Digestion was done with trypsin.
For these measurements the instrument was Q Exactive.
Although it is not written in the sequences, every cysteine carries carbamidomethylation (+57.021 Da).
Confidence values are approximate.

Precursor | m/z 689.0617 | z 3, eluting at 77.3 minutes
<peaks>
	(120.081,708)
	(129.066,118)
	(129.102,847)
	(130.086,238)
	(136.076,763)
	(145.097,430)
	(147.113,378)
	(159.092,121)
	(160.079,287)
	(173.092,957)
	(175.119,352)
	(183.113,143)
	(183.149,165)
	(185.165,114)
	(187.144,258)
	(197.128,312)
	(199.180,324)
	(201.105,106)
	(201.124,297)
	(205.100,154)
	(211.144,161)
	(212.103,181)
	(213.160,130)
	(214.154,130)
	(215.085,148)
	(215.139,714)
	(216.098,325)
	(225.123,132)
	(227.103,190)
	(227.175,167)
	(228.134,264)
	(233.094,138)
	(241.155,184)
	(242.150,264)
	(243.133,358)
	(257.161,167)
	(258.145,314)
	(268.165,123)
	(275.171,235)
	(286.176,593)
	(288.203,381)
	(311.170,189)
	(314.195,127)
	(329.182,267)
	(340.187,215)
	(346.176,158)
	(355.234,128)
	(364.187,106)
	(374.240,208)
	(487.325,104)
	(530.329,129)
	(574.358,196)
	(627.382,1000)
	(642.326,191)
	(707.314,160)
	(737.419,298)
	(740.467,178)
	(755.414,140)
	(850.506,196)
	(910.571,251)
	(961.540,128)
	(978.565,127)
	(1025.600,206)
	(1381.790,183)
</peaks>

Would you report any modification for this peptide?
No.

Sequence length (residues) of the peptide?
18 residues long.

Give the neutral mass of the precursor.
It comes to 2064.163 Da, via (m/z − 1.00728) × 3.

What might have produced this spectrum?
ELVQTLPMKDGLIPLEIR 99%

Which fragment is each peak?
627.38 is y5, 215.14 is a2, 288.20 is y2, 243.13 is b2, 175.12 is y1, 329.18 is int. VQT, 910.57 is y8, 340.19 is int. PLE, 1025.60 is y9, 642.33 is int. PMKDGL, 311.17 is int. VQT-18, 1381.79 is y12, 740.47 is y6, 225.12 is b2-18, 530.33 is y4, 314.20 is y5^2

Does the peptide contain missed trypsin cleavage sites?
1: after K9.

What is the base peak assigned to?
The peak at m/z 627.382 is assigned to y5, which represents the last 5 residues (PLEIR), charge 1+.

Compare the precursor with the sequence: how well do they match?
The calculated m/z is 689.0624, so the error is -1.0 ppm.

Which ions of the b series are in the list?
b2.